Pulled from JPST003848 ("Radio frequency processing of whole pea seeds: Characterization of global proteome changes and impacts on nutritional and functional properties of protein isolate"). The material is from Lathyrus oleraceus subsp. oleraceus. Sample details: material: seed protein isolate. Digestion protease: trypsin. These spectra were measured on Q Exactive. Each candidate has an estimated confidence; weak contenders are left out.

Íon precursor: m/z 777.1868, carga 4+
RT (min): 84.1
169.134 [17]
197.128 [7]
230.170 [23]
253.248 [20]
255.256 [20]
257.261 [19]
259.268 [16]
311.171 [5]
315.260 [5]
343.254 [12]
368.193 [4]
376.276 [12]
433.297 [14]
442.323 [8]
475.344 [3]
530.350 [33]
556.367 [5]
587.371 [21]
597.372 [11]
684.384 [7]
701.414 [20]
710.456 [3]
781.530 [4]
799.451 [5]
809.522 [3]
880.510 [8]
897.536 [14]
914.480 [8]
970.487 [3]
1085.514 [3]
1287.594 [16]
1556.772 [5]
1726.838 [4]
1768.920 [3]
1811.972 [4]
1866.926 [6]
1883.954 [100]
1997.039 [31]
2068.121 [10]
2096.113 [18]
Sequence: [+229.1629]-LVNQDDEEDLRLVDLVIPVNGPGK[+229.1629]
Certainty: confident
Mods: a TMT 6/10/11-plex tag on the N-terminus and a TMT 6/10/11-plex tag on K24
Molecular formula: C131[13C]8H231N33[15N]2O44
Monoisotopic mass: 3104.7123 Da
Precursor mass error: +1.9 ppm
Intensity explained: 79%
Observed mass: 3104.718 Da
Cleavage: one end was not made by the enzyme
Stretches of unproven order: Q4-D5, E7-D9, L10-R11, L12-V13, P18-V19
Annotated peaks:
169.134 [17] = internal PV-CO
197.128 [7] = internal PV
230.170 [23] = whole tag
253.248 [20] = none
255.256 [20] = none
257.261 [19] = none
259.268 [16] = none
311.171 [5] = internal PVN
315.260 [5] = a1
343.254 [12] = b1
368.193 [4] = internal PVNG
376.276 [12] = y1
433.297 [14] = y2
442.323 [8] = b2
475.344 [3] = none
530.350 [33] = y3
556.367 [5] = b3
587.371 [21] = y4
597.372 [11] = none
684.384 [7] = y5-NH3
701.414 [20] = y5
710.456 [3] = none
781.530 [4] = none
799.451 [5] = b5
809.522 [3] = none
880.510 [8] = y7-NH3
897.536 [14] = y7
914.480 [8] = b6
970.487 [3] = none
1085.514 [3] = none
1287.594 [16] = b9
1556.772 [5] = b11
1726.838 [4] = none
1768.920 [3] = b13
1811.972 [4] = none
1866.926 [6] = b14-NH3
1883.954 [100] = b14
1997.039 [31] = b15
2068.121 [10] = a16
2096.113 [18] = b16